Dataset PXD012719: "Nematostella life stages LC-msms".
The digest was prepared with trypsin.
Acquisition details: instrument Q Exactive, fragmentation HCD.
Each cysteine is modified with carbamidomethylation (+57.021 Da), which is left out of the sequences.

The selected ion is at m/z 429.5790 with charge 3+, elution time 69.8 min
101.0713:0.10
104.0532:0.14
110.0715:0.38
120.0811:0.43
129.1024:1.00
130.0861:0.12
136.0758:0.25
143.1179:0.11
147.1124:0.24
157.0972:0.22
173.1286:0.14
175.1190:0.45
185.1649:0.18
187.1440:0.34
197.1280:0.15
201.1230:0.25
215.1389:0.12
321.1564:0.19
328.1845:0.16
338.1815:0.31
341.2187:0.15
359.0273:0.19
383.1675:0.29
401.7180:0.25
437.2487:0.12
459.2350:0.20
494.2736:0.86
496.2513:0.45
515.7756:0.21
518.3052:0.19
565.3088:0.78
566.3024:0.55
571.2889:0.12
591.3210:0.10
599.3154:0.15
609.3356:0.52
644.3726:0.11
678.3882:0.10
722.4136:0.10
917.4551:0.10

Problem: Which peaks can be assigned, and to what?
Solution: y1 (175.1190), y2 (338.1815), y3 (437.2487), y4 (494.2736), y5 (565.3088), y6 (678.3882), b4 (383.1675), b5 (496.2513), b6 (609.3356), b7 (722.4136), y2-17 (321.1564), b6-18 (591.3210), internal-GV-28 (129.1024), internal-GV (157.0972), internal-LAGV (341.2187), imm. H (110.0715), imm. Y (136.0758)

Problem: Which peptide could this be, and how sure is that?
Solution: SSHALLLAGVYR (0.99)

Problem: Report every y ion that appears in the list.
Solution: y1, y2, y3, y4, y5 and y6.